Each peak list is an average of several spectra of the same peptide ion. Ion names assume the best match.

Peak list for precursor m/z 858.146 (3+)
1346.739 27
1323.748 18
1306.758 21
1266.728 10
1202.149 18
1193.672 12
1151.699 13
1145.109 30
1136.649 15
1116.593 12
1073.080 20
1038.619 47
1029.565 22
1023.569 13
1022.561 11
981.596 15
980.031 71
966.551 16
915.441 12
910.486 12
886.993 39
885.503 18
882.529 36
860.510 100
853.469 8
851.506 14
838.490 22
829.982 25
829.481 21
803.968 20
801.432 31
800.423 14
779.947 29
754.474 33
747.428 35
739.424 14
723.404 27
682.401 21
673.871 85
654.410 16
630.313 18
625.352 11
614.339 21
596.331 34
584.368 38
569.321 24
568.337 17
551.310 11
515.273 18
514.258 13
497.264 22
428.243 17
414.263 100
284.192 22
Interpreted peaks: y8 885.503 | y9 1022.561 | y12^2 625.352 | y13 1346.739 | y13^2 673.871 | y14^2 723.404 | y15^2 779.947 | y16^2 829.481 | y17^2 886.993 | y18^2 980.031 | y19^2 1029.565 | y20^2 1073.080 | y21^2 1116.593 | y22^2 1145.109 | y23^3 801.432 | b3 284.192 | b5 428.243 | b6 515.273 | b7 614.339 | b8 800.423 | b9 915.441 | y4-NH3 514.258 | b6-H2O 497.264 | b7-H2O 596.331 | y16^2+i 829.982 | y9+i 1023.569
Best candidate: AVLGSSVWDVLVPGVAHGALIQVER, almost certain, 99%
PTMs: none
Chemical formula: C117H190N32O33
Intensity explained: 48%
Cleavages seen: 14 of 24

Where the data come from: Material from Zea mays was analysed. Fragmentation was carried out by CID.